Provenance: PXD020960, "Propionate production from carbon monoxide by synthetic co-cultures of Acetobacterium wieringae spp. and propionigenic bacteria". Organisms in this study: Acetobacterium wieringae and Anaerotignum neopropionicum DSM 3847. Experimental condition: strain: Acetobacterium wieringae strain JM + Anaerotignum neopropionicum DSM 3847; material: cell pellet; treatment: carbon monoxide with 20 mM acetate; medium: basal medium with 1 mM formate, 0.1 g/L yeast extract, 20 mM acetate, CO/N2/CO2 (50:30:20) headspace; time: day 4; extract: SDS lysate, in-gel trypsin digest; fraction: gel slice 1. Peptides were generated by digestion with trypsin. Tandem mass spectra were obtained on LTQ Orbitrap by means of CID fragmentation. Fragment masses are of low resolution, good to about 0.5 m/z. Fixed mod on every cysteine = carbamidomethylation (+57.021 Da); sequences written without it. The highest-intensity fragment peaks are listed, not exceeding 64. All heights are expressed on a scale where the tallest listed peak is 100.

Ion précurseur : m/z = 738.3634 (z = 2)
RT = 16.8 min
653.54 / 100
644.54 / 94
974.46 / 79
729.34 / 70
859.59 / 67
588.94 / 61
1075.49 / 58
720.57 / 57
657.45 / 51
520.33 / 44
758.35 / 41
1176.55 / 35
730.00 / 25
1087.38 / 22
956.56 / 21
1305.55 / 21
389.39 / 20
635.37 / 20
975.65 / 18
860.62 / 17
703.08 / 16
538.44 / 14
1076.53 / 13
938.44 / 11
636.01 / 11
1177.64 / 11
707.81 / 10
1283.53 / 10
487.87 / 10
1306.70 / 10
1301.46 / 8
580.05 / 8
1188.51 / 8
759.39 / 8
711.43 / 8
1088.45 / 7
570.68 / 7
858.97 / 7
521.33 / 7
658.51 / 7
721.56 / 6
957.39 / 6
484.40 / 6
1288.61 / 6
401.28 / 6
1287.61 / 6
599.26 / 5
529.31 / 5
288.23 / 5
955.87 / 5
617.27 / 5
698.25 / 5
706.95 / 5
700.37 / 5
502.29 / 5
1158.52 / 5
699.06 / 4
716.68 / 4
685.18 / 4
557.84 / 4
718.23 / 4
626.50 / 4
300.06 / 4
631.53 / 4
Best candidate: AVETTDTTHMTLR
Reliability: 99%
Lower-ranked matches: n/a
Molecular formula: C60H102N18O23S | Calculated monoisotopic mass: 1474.7086 Da | Bonds covered: 12 of 12 | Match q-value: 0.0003 | Protein match: Clostridial hydrophobic W (FXB42_07820, A0A5D0WNU2) | Residues: 900-912 | Protein's organism: Acetobacterium wieringae | Precursor neutral mass: 1474.712 Da | Order not shown by the fragments: none
Fragment assignments: y2 +LR (288.23); y3 +T (389.39); y4 +M (520.33); y5 +H (657.45); y6 +T (758.35); y7 +T (859.59); y8 +D (974.46); y8^2+ (487.87); y9 +T (1075.49); y9^2+ (538.44); y10 +T (1176.55); y10^2+ (588.94); y11 +E (1305.55); y11^2+ (653.54); y12^2+ +V (703.08); b3 +AVE (300.06); b4 +T (401.28); b6 +TD (617.27); b7 +T (718.23); b9 +TH (956.56); b10 +M (1087.38); b11 +T (1188.51); b12 +L (1301.46); y10-H2O (1158.52); y11-H2O (1287.61); y11-NH3 (1288.61); b5-H2O (484.40); b6-H2O (599.26); b7-H2O (700.37); b9-H2O (938.44); b12-H2O (1283.53); p-H2O^2+ (729.34); y4 M+1 (521.33); y5 M+1 (658.51); y6 M+1 (759.39); y7 M+1 (860.62); y8 M+1 (975.65); y9 M+1 (1076.53); b10 M+1 (1088.45); y10 M+1 (1177.64); y11 M+1 (1306.70)